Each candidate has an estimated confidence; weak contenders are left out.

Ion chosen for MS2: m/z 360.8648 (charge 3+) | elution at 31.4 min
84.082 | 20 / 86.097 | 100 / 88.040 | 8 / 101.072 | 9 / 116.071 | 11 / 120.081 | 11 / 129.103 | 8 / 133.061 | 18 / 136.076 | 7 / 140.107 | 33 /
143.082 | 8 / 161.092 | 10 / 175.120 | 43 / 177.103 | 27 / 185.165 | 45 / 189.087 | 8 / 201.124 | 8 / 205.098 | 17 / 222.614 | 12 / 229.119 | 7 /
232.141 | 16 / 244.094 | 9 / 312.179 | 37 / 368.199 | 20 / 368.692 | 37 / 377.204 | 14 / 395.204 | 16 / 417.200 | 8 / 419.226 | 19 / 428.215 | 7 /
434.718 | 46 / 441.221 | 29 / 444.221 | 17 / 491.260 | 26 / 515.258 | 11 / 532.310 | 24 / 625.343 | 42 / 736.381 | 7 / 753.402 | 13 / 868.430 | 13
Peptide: VLDQK(+56.03)EHR (prob. 0.90)
Modified residues: propionylation on K5; Chemical formula: C46H77N15O15; Mass error: +0.2 ppm; Matched intensity: 63%; Cleavages seen: 7 of 7; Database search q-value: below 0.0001; Organism: Homo sapiens; Measured neutral mass: 1079.573 Da; Order not shown by the fragments: none
Fragment ions: [(86.097, "imm. L/I"), (88.040, "imm. D"), (101.072, "imm. Q"), (175.120, "y1"), (185.165, "a2"), (201.124, "int. LD-28"), (229.119, "int. LD"), (244.094, "int. DQ"), (312.179, "y2"), (368.199, "y5-18^2+"), (368.692, "y5-17^2+"), (377.204, "y5^2+"), (428.215, "int. DQK(+56.03)"), (434.718, "y6^2+"), (441.221, "y3"), (491.260, "y7^2+"), (625.343, "y4"), (736.381, "y5-17"), (753.402, "y5"), (868.430, "y6")]

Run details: Taxonomy: Homo sapiens. Sample details: strain: U2OS; material: cells (histone gel bands from total extract). The protein sample was treated with trypsin for digestion. Fragmentation by HCD; spectra measured on Q Exactive HF.